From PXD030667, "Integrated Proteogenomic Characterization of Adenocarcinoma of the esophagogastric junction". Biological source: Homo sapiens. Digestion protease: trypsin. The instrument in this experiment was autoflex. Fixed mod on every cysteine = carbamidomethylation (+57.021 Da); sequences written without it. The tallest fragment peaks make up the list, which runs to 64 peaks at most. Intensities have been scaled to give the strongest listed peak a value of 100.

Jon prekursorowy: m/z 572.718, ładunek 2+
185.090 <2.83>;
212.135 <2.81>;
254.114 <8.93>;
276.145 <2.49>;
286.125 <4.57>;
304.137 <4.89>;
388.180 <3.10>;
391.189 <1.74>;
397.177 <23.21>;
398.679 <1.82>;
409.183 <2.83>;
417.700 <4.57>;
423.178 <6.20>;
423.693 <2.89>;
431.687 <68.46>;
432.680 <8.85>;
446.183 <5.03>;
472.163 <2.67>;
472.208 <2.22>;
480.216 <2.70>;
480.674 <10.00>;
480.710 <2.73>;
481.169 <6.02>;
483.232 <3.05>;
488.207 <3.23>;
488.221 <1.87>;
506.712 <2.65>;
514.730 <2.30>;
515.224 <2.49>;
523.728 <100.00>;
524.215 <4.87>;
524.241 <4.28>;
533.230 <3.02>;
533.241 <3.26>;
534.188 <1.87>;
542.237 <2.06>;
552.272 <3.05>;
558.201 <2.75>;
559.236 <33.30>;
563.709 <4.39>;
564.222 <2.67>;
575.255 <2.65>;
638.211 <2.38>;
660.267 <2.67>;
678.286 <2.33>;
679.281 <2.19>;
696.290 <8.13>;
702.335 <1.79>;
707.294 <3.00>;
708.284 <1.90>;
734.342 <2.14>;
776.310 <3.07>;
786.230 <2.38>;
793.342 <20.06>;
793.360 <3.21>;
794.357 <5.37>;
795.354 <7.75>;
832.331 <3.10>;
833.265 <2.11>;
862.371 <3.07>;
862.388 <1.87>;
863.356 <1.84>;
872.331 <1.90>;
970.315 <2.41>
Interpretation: SPS[Phospho]PHSCHR - 99%
Mods: phosphorylation on S3; Cleavages seen: 7 of 8; Protein's organism: Homo sapiens; Precursor neutral mass: 1143.421 Da; Order not shown by the fragments: S1-P2
Assignments: 472.208 is y3, 559.236 is y4, 696.290 is y5, 793.342 is y6, 397.177 is y6^2+, 480.674 is y7^2+, 185.090 is b2, 833.265 is b7, 970.315 is b8, 678.286 is y5-18, 862.371 is y7-98, 431.687 is y7-98^2+, 472.163 is y7-17^2+, 480.216 is y8-98^2+, 254.114 is b3-98, 488.221 is b5-98, 575.255 is b6-98, 523.728 is precursor-98^2+, 563.709 is precursor-18^2+